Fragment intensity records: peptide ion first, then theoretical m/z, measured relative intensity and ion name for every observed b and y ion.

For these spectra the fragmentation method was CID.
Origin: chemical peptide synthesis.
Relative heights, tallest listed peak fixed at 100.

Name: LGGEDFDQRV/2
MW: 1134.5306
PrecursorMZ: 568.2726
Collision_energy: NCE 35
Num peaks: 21
171.113 5 b2
228.134 7 b3
274.187 18 y2
357.177 25 b4
390.188 3 y6++
402.246 100 y3
454.709 9 y7++
472.204 39 b5
483.220 35 y8++
509.733 83 b9++
511.731 25 y9++
517.273 66 y4
619.272 18 b6
664.341 66 y5
734.299 54 b7
779.368 91 y6
862.358 6 b8
908.411 7 y7
965.432 32 y8
1018.459 2 b9
1022.454 34 y9

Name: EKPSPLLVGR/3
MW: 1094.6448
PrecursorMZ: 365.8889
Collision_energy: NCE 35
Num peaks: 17
129.576 4 b2++
166.108 13 y3++
175.119 9 y1
222.650 35 y4++
232.140 52 y2
258.145 13 b2
270.145 4 b5++
326.687 35 b6++
327.719 52 y6++
331.209 100 y3
355.198 9 b3
383.229 43 b7++
419.761 9 y8++
432.763 22 b8++
444.293 91 y4
461.274 9 b9++
652.366 9 b6

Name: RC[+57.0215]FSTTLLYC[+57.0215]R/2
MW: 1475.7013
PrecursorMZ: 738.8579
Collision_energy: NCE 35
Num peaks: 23
317.139 4 b2
335.150 12 y2
433.713 3 b7++
464.207 13 b3
490.255 4 b8++
498.213 24 y3
551.240 7 b4
571.787 30 b9++
611.297 21 y4
651.802 6 b10++
652.287 9 b5
660.807 9 y10++
724.381 33 y5
753.335 15 b6
825.429 15 y6
866.419 49 b7
926.476 13 y7
979.503 100 b8
1013.508 27 y8
1142.566 70 b9
1160.577 43 y9
1302.597 39 b10
1320.608 67 y10